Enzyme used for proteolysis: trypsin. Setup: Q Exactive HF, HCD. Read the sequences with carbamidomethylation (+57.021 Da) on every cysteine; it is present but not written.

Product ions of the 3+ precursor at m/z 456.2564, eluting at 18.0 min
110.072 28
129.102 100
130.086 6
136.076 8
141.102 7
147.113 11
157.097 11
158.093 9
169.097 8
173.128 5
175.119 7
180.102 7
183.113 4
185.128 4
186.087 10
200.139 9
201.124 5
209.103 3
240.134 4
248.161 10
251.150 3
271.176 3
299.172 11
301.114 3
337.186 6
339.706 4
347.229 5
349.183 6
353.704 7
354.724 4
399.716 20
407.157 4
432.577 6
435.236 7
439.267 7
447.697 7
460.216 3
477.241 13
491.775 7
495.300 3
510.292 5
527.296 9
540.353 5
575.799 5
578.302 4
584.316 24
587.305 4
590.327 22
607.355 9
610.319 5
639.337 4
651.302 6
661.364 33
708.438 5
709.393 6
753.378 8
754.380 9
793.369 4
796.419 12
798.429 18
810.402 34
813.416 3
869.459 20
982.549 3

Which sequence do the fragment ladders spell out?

Charge 3+ and m/z 456.2564 put the neutral mass of the precursor at 1365.747 Da.

y series, read from the C-terminus, beginning at water plus a proton (19.018):
y1 175.119: +156.101 = R
y3 349.183: +174.064 = perhaps S + S
y4 477.241: +128.058 = Q
y5 590.327: +113.086 = L/I
y6 661.364: +71.037 = A
y7 798.429: +137.065 = H
y8 869.459: +71.030 = A
y9 982.549: +113.090 = L/I
Intact peptide (MH+) less the final y ion: 384.21 = an unassigned stretch

The steps fix (384.21 Da)LAHALQ(174.064 Da)R, where a mass stands for residues that they leave open. Read L as L or I.

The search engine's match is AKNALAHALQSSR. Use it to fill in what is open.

Gap 384.21 -> AKNA (384.212)
Gap 174.064 -> SS (174.064)
Peptide mass: 1365.748 Da (calculated).

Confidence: 0.99
Fragment matches: immonium H 110.07, y1-NH3 158.09, y1 175.12, b2-NH3 183.11, b2 200.14, internal NAL 299.17, y3 349.18, b7²⁺ 353.70, y7²⁺ 399.72, y12³⁺ 432.58, y8²⁺ 435.24, y4-NH3 460.22, y4 477.24, y9²⁺ 491.78, y10²⁺ 527.30, y11-NH3²⁺ 575.80, y11²⁺ 584.32, y5 590.33, y6 661.36, y7 798.43, y8 869.46, y9 982.55
Likely also present: VGNEYVTK/2 at m/z 455.24, with y1 147.11, b2 157.10, y2 248.16, y3 347.23, y4 510.29, y5 639.34, y6 753.38, y7 810.40